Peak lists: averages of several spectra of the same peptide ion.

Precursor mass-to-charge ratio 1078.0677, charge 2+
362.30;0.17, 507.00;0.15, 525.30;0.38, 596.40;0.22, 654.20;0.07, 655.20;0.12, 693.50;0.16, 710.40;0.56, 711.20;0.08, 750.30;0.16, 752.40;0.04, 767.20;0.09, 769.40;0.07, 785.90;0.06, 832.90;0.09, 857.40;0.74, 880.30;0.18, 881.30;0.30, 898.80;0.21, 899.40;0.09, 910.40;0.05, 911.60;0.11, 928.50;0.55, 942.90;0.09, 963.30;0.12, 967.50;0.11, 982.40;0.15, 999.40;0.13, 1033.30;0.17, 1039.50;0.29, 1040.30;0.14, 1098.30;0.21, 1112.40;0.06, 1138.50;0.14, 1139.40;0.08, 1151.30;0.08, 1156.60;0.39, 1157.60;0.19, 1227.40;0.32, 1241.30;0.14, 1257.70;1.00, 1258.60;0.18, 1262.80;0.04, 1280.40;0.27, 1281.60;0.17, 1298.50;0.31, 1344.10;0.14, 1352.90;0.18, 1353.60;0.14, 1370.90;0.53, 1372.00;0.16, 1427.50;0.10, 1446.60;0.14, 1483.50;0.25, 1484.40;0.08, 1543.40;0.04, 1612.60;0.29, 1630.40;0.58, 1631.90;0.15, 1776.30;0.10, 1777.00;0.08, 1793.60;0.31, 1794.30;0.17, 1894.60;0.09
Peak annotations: [(362.30, "y3 +TNK"), (525.30, "y4 +Y"), (596.40, "y5 +A"), (710.40, "y6 +N"), (857.40, "y7 +F"), (928.50, "y8 +A"), (1156.60, "y10 +VE"), (1257.70, "y11 +T"), (1370.90, "y12 +L"), (963.30, "y17 2+"), (898.80, "b8"), (999.40, "b9 +T"), (1298.50, "b12 +VEA"), (693.50, "y6-NH3"), (910.40, "y8-H2O"), (911.60, "y8-NH3"), (1039.50, "y9-H2O"), (1138.50, "y10-H2O"), (654.20, "b6-H2O"), (655.20, "b6-NH3"), (1777.00, "b16-NH3"), (1040.30, "y9-H2O iso1"), (1139.40, "y10-H2O iso1"), (1157.60, "y10 iso1"), (1258.60, "y11 iso1"), (1372.00, "y12 iso1")]
Best candidate: ETTNLLLLTVEAFNAYTNK
Est. probability: 99%
Calculated monoisotopic mass: 2154.1208 Da
Share of listed intensity explained: 55%
Bond coverage: 10 of 18
Protein: Meiotically up-regulated gene 87 protein (mug87, O94418)
Residues: 716-734

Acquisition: The origin of the sample is Schizosaccharomyces pombe. The experiment used CID for fragmentation. Low-resolution MS/MS; allow 0.5 m/z on fragment masses.